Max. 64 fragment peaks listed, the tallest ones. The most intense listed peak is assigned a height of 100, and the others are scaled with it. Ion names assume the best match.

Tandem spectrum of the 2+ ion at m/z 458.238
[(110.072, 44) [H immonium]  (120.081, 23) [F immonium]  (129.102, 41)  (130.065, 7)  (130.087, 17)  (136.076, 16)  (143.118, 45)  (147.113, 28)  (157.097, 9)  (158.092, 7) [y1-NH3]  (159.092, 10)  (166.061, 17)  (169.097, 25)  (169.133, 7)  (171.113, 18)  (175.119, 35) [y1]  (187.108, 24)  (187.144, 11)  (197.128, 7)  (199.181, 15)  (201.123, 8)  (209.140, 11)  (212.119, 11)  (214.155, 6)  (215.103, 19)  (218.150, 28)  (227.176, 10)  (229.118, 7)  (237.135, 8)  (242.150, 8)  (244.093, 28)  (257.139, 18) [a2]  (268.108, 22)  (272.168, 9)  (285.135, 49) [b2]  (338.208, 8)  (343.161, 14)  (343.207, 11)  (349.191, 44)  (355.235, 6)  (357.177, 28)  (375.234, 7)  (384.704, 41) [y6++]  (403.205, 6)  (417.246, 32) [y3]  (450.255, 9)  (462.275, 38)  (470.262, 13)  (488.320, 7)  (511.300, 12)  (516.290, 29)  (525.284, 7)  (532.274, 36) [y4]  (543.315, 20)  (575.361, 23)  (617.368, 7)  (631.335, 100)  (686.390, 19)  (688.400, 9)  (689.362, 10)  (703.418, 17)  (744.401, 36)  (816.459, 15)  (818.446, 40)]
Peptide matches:
1. FHVDLER [high]
Monoisotopic mass: 914.4610 Da
Intensity explained: 22%
Cleavages seen: 5 of 6
Source protein: 5-aminolevulinate synthase, non-specific, mitochondrial (ALAS1, P13196)
Protein positions: 289-295
Protein's organism: Homo sapiens
Observed mass: 914.461 Da
Order not fixed by the main ion series: L5-E6
Probably co-isolated: VGAAEIISR, 2+, precursor 458.27. Ions: 157.097 = b2, 375.234 = y3, 488.320 = y4, 688.400 = y6, 816.459 = y8

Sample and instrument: Species sampled: Homo sapiens. HEK293T cells stably expressing NME4 fused to an SFB triple tag or to TurboID were used. Interacting proteins were identified by tandem affinity purification-MS or by proximity biotinylation-MS, with two runs each. The sample: strain: HEK293T; material: cells; treatment: bait: NME4. The proteins had been digested by trypsin. For these measurements the instrument was Q Exactive HF and fragmentation was done by HCD.